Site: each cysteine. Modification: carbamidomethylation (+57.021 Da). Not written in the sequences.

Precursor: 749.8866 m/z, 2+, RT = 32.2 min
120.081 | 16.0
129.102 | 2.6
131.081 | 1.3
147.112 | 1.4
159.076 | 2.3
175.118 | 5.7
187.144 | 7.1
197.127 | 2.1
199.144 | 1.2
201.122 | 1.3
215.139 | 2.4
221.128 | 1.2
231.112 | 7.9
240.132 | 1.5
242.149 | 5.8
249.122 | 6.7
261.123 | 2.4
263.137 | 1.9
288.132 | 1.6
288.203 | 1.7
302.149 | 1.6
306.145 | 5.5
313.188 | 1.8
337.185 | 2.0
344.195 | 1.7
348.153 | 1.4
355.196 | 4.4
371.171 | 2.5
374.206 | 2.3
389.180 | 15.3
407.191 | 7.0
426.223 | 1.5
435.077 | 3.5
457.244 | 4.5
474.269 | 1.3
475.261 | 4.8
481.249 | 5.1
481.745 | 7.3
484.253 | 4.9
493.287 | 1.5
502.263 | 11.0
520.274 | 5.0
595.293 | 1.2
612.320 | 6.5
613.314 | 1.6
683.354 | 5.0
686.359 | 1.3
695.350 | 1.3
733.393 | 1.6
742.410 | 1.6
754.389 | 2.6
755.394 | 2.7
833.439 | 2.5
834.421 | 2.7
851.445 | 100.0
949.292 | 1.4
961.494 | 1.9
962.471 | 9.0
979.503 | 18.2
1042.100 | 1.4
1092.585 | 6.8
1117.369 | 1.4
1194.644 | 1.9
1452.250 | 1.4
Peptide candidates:
- SAFTLQPAAHTGAAR: confident
Mass error: -6.8 ppm; Cleavages seen: 10 of 14; Protein match: Interleukin-1 receptor type 2 (IL1R2, P27930); Residues: 12-26; Organism: Homo sapiens; Neutral mass: 1497.759 Da
Identified fragments:
175.118  y1
475.261  y5
612.320  y6
683.354  y7
754.389  y8
851.445  y9
426.223  y9(2+)
979.503  y10
1092.585  y11
159.076  b2
306.145  b3
407.191  b4
520.274  b5
595.293  y6-17
833.439  y9-18
834.421  y9-17
961.494  y10-18
962.471  y10-17
481.249  y10-18(2+)
481.745  y10-17(2+)
288.132  b3-18
389.180  b4-18
502.263  b5-18
131.081  a2
187.144  internal TL-28
197.127  internal TL-18
215.139  internal TL
221.128  internal FT-28
231.112  internal FT-18
240.132  internal PAA
242.149  internal LQ
249.122  internal FT
120.081  imm(F)

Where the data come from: Organism(s): Homo sapiens. Fragmentation = HCD.